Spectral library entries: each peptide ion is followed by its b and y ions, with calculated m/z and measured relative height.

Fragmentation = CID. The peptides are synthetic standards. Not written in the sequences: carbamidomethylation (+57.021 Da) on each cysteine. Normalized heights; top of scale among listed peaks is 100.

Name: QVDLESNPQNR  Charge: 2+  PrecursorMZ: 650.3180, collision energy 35
228.134 4 b2
289.162 6 y2
343.161 4 b3
358.178 7 y6^2+
417.220 3 y3
422.699 1 y7^2+
456.245 6 b4
479.241 3 y8^2+
514.273 100 y4
536.755 2 y9^2+
585.288 15 b5
586.289 4 y10^2+
628.316 24 y5
672.320 4 b6
715.348 62 y6
786.363 17 b7
844.391 33 y7
883.416 1 b8
957.475 8 y8
1011.474 2 b9
1072.502 29 y9
1125.517 2 b10
1171.570 1 y10

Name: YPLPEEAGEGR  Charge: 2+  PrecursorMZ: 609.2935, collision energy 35
175.119 1 y1
232.140 4 y2
245.124 1 y5^2+
261.123 13 b2
361.183 1 y3
374.167 13 y7^2+
374.207 13 b3
418.204 3 y4
422.693 22 y8^2+
471.260 1 b4
479.235 25 y9^2+
489.242 6 y5
527.762 11 y10^2+
600.303 8 b5
618.284 4 y6
729.345 3 b6
747.327 5 y7
800.383 1 b7
844.380 100 y8
857.404 1 b8
957.464 15 y9
986.447 5 b9
1043.468 1 b10
1054.516 1 y10

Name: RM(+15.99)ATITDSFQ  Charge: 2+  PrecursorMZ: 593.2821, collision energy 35
294.145 15 y2
295.160 2 b5^2+
304.144 2 b2
345.684 1 b6^2+
375.181 2 b3
381.177 6 y3
403.197 2 b7^2+
446.713 4 b8^2+
476.229 6 b4
496.204 8 y4
520.247 8 b9^2+
589.313 1 b5
597.251 1 y5
690.360 17 b6
710.336 5 y6
805.387 17 b7
811.383 2 y7
882.420 1 y8
892.419 29 b8
1039.488 100 b9

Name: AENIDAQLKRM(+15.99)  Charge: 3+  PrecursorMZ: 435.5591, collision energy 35
166.053 1 y1
201.087 10 b2
225.628 1 y3^2+
282.170 1 y4^2+
315.130 2 b3
322.154 1 y2
346.200 1 y5^2+
381.718 4 y6^2+
428.214 1 b4
439.232 1 y7^2+
450.249 1 y3
495.774 7 y8^2+
543.241 1 b5
552.795 100 y9^2+
563.333 1 y4
614.278 1 b6
617.316 5 y10^2+
691.392 1 y5
742.337 1 b7
762.429 1 y6
877.456 1 y7

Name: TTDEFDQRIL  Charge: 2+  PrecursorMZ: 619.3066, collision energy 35
203.103 6 b2
245.186 9 y2
318.130 6 b3
396.224 3 y6^2+
401.287 17 y3
447.172 8 b4
497.217 47 b8^2+
518.259 10 y8^2+
529.346 22 y4
553.759 100 b9^2+
568.783 8 y9^2+
594.241 15 b5
644.373 25 y5
709.268 9 b6
791.441 21 y6
837.326 7 b7
920.484 7 y7
993.427 31 b8
1035.510 24 y8
1106.511 7 b9
1136.558 1 y9

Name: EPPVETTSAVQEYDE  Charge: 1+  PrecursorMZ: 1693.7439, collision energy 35
555.193 2 y4
683.252 13 y5
754.362 11 b7
782.320 16 y6
841.394 31 b8
853.357 5 y7
912.431 39 b9
940.389 12 y8
1011.499 100 b10
1041.437 7 y9
1139.558 35 b11
1142.485 10 y10
1268.600 48 b12
1271.527 6 y11
1431.664 18 b13
1467.649 33 y13
1546.691 17 b14